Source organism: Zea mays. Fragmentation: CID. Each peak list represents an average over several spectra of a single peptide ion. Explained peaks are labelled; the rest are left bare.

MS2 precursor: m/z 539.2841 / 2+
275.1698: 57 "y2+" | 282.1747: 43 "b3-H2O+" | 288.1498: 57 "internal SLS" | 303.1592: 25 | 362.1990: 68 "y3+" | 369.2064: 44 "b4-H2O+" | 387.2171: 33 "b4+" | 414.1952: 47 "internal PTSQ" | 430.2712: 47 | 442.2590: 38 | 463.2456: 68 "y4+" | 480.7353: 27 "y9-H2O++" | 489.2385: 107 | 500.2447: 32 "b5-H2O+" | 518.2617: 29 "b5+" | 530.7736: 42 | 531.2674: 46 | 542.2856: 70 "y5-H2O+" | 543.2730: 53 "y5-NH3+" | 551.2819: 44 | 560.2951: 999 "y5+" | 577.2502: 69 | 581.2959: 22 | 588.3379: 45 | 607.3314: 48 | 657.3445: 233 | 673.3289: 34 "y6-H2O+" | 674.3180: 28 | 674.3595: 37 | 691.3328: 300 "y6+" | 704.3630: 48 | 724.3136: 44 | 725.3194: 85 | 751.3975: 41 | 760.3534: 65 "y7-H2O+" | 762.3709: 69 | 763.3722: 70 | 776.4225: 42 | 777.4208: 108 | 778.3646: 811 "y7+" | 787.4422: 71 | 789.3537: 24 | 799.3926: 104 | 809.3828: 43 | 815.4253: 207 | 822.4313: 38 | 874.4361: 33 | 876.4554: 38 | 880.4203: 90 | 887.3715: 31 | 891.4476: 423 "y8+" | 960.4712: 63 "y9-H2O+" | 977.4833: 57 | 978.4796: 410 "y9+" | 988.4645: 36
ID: VSLSMPTSQK
Confidence in the match: firm
Modified residues: none
Theoretical neutral mass: 1076.5536 Da
Bond coverage: 8 of 9
Order taken from the database: Q9-K10